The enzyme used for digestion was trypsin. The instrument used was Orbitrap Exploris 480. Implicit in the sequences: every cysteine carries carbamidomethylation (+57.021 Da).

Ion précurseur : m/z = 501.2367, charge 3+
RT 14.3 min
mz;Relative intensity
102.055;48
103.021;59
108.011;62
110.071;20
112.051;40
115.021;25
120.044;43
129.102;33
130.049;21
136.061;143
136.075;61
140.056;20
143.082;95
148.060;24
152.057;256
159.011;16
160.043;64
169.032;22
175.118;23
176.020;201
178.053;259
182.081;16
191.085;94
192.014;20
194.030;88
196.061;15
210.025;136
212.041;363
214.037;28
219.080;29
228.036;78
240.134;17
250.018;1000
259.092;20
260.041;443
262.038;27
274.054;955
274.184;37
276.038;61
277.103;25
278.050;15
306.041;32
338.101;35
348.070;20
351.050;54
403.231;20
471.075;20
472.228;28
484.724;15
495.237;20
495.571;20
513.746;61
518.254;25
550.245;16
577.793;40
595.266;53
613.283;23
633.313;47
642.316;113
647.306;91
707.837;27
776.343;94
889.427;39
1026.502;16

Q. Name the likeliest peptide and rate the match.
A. SMEKHIEEDEVR
Probability: 99%

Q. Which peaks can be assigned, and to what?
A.
| m/z | ion |
|---|---|
| 102.055 | E immonium |
| 110.071 | H immonium |
| 175.118 | y1 |
| 191.085 | a2 |
| 219.080 | b2 |
| 274.184 | y2 |
| 403.231 | y3 |
| 472.228 | y11 3+ |
| 495.237 | parent-H2O 3+ |
| 495.571 | parent-NH3 3+ |
| 513.746 | y8 2+ |
| 518.254 | y4 |
| 550.245 | b9 2+ |
| 577.793 | y9 2+ |
| 595.266 | b5-H2O |
| 613.283 | b5 |
| 633.313 | y10-H2O 2+ |
| 642.316 | y10 2+ |
| 647.306 | y5 |
| 707.837 | y11 2+ |
| 776.343 | y6 |
| 889.427 | y7 |
| 1026.502 | y8 |